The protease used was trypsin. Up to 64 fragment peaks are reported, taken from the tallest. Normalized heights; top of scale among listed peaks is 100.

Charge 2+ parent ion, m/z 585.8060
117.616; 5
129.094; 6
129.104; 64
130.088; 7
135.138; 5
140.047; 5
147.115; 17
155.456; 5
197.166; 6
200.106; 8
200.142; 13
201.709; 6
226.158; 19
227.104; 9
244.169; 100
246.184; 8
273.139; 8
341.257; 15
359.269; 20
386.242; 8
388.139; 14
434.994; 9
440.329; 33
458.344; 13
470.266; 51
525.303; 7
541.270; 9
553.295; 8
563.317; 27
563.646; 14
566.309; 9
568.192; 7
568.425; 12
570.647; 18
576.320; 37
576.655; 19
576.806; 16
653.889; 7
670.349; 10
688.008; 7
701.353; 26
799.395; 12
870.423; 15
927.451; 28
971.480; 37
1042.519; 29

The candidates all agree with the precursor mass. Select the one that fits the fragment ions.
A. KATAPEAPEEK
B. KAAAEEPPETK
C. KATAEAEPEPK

C; KATAEAEPEPK. Matched b and y ions per candidate: 6 for A, 4 for B and 11 for C.

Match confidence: 99%
Assigned peaks: 244.169 y2, 129.104 y1-H2O, 470.266 y4, 971.480 y9, 1042.519 y10, 927.451 b9, 701.353 b7, 226.158 y2-H2O, 147.115 y1, 576.806 precursor-H2O++, 870.423 y8, 200.142 b2, 799.395 y7, 670.349 y6, 227.104 internal-EP, 130.088 y1-NH3